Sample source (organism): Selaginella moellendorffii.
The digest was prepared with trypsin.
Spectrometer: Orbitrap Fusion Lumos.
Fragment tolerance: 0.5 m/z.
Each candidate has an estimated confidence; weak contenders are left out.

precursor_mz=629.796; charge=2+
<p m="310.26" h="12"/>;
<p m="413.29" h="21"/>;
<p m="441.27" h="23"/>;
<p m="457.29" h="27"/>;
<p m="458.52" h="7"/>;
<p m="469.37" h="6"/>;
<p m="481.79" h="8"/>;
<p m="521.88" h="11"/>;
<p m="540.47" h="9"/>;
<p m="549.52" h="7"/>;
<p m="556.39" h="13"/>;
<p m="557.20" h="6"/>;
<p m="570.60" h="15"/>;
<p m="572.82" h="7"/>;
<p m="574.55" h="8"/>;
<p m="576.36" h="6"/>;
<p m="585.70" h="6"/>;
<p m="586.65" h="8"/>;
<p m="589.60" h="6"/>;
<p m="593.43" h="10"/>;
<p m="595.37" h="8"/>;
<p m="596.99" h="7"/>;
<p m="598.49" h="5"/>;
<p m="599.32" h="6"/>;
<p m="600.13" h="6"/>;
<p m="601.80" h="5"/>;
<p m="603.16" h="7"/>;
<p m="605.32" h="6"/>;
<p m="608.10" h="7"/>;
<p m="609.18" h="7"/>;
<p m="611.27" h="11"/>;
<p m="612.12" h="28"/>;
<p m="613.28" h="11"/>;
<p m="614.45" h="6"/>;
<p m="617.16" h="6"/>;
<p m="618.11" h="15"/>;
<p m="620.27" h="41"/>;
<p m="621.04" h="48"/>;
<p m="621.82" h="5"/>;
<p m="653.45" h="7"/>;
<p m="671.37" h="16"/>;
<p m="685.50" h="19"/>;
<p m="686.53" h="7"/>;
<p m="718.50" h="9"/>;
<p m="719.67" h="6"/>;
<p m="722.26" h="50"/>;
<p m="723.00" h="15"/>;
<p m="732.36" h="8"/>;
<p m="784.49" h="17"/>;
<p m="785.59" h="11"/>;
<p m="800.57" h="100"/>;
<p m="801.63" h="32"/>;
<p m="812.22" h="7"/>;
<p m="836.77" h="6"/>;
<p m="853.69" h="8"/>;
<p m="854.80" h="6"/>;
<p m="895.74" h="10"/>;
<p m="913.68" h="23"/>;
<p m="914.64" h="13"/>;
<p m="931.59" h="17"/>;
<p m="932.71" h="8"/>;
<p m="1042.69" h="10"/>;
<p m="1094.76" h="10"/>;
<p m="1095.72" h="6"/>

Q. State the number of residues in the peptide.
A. Number of residues: 10.

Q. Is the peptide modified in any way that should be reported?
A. The answer is no.

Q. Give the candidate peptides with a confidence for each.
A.
- ESEIDDLFYK (very strong)

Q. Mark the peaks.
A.
- y6, 800.57
- precursor-H2O 2+, 621.04
- y6 isotope, 801.63
- y3, 457.29
- b4-H2O, 441.27
- y7, 913.68
- y5, 685.50
- b7-H2O, 784.49
- b8-H2O, 931.59
- b6-H2O, 671.37
- y4, 570.60
- b5-H2O, 556.39
- y7 isotope, 914.64
- y2, 310.26
- b7-H2O isotope, 785.59
- y8 2+, 521.88
- y8, 1042.69
- b8-H2O isotope, 932.71
- b5, 574.55
- y5 isotope, 686.53
- b5-H2O isotope, 557.20

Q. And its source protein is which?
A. RRM domain-containing protein (SELMODRAFT_119951, D8SLR5), residues 19 to 28; it is shared, with other genes numbering 1.